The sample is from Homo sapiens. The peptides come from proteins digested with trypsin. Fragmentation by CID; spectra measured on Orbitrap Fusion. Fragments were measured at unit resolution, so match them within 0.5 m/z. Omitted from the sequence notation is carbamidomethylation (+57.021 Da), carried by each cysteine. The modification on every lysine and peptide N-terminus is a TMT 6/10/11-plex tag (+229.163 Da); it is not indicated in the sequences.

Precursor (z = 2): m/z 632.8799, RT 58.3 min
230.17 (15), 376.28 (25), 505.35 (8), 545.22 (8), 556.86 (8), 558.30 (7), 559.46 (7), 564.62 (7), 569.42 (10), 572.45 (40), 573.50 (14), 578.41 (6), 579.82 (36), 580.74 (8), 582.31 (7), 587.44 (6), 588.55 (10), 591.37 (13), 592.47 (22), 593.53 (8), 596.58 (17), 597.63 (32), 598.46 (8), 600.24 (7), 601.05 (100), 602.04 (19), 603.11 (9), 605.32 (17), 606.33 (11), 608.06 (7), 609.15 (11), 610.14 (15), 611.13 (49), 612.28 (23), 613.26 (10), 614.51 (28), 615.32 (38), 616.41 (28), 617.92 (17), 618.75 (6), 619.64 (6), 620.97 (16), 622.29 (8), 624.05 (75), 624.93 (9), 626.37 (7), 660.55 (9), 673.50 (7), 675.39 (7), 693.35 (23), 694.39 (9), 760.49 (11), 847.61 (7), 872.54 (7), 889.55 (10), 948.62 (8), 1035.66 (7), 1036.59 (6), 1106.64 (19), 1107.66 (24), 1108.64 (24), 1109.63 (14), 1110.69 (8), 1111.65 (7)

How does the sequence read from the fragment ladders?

Precursor neutral mass is 1263.745 Da (m/z 632.8799, charge state 2+).

Series: y; read from: C-terminus; start: water plus a proton (19.018):
y1 376.28: +357.26 = K(+229.16)
y3 572.45: +196.17 = a gap consistent with P + V
y4 673.50: +101.05 = T
y5 760.49: +86.99 = S
y6 847.61: +87.12 = S
y7 948.62: +101.01 = T
From the final y ion to the full peptide (MH+): 316.13 = S with the terminal +229.16

b ions: N-terminus first, starting mass one proton (1.007):
b 505.35: +504.34 = a gap consistent with C(+57.02) + D, or F + Q, or M(+15.99) + Q, after taking off the terminal +229.16
b 592.47: +87.12 = S
b 693.35: +100.88 = T
b 889.55: +196.20 = a gap consistent with P + V
Subtract the last b ion from the whole peptide (MH+, less water): 357.19 = K(+229.16)

So far the sequence reads STSST[196.20 Da]K, with masses in place of the unread parts.

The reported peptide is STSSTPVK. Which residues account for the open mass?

196.20: PV, 196.121 by calculation
Total: 1263.744 Da calculated, 1263.745 Da from the precursor.

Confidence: 0.99
Annotated peaks: 376.28 -> y_1, 572.45 -> y_3, 673.50 -> y_4, 760.49 -> y_5, 847.61 -> y_6, 948.62 -> y_7, 505.35 -> b_3, 592.47 -> b_4, 693.35 -> b_5, 889.55 -> b_7, 675.39 -> b_5-H2O, 624.05 -> precursor-H2O 2+, 573.50 -> y_3 isotope, 593.53 -> b_4 isotope, 694.39 -> b_5 isotope